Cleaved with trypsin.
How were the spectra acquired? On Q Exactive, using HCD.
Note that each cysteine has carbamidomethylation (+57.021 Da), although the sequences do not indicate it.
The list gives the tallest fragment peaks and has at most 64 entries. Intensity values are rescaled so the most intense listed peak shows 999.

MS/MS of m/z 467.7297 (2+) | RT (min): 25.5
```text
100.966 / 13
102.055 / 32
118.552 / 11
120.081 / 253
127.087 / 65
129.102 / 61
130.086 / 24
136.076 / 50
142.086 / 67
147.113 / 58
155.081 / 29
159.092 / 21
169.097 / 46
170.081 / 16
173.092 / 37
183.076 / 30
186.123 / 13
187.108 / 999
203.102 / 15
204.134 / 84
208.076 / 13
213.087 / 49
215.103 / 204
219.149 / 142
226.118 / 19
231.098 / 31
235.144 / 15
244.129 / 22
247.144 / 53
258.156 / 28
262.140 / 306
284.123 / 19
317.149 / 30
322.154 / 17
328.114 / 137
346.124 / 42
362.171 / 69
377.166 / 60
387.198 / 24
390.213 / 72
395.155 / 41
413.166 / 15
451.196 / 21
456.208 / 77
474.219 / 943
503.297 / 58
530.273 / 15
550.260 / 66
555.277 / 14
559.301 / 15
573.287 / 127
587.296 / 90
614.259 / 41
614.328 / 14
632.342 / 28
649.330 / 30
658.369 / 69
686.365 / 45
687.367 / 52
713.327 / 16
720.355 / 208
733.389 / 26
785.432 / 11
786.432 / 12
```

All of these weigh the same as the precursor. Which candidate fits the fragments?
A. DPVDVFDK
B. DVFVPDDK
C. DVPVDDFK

Best fit: B
b and y ions matched in the spectrum: 3 for A, 8 for B and 3 for C.

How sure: high
Assignments: {"y_1": 147.11, "y_2": 262.14, "y_3": 377.17, "y_4": 474.22, "y_5": 573.29, "y_6": 720.36, "b_2": 215.10, "b_3": 362.17, "y_1-18": 129.10, "y_1-17": 130.09, "y_2-18": 244.13, "y_4-18": 456.21, "y_5-18": 555.28, "a_2": 187.11, "internal PD": 213.09, "internal VF-28": 219.15, "internal VF": 247.14, "internal PDD": 328.11, "Imm-F": 120.08}